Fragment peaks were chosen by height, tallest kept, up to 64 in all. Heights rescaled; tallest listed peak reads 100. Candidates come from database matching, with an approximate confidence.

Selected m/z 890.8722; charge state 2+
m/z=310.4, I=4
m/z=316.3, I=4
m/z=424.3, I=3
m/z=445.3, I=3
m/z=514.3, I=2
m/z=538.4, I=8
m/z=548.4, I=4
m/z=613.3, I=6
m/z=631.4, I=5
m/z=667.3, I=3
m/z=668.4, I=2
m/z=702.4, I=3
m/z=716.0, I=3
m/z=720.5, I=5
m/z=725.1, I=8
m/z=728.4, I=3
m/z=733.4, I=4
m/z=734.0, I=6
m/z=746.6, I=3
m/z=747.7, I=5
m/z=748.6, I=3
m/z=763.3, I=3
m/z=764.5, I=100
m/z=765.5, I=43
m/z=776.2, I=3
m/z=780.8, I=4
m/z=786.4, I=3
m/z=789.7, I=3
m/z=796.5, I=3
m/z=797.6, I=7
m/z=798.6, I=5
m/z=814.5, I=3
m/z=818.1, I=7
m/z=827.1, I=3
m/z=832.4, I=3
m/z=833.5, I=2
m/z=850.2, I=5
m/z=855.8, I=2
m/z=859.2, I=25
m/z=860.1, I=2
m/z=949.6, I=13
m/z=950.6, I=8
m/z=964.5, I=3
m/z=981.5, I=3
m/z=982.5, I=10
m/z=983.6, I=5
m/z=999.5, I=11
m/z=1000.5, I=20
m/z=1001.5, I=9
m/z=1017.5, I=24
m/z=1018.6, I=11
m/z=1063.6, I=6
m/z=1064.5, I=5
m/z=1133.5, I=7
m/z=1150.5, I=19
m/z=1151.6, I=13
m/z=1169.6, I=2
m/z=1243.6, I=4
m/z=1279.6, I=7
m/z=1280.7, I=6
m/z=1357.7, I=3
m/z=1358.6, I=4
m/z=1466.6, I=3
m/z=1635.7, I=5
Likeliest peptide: SVEWESNGQPENNYK (99%)
Modified residues: none | Formula: C76H109N21O29 | Monoisotopic mass: 1779.7700 Da | Error: -22.5 ppm | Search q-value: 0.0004 | Measured neutral mass: 1779.730 Da | Termini: one end was not made by the enzyme | Residues whose order the peaks leave open: S1-E3, G8-Q9, Y14-K15
Peaks accounted for:
y2 310.4
b3 316.3
y3 424.3
y4 538.4
b5-H2O 613.3
b5 631.4
y5 667.3
y12²⁺ 733.4
y6 764.5
y6 isotope 765.5
b7-H2O 814.5
b7 832.4
y8 949.6
y8 isotope 950.6
b9-H2O 999.5
b9-NH3 1000.5
b9-NH3 isotope 1001.5
b9 1017.5
b9 isotope 1018.6
y9 1063.6
y9 isotope 1064.5
y10-NH3 1133.5
y10 1150.5
y10 isotope 1151.6
b11 1243.6
y11 1279.6
y11 isotope 1280.7
b12 1357.7

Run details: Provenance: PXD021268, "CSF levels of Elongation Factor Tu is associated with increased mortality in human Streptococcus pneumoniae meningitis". Derived from Homo sapiens. The sample: material: cerebrospinal fluid; clinical group: pneumococcal meningitis; time: hospital admission, before antibiotics. The protease used was trypsin. MS/MS on LTQ Orbitrap, fragmentation by CID. Expect fragment mass errors of up to 0.5 m/z.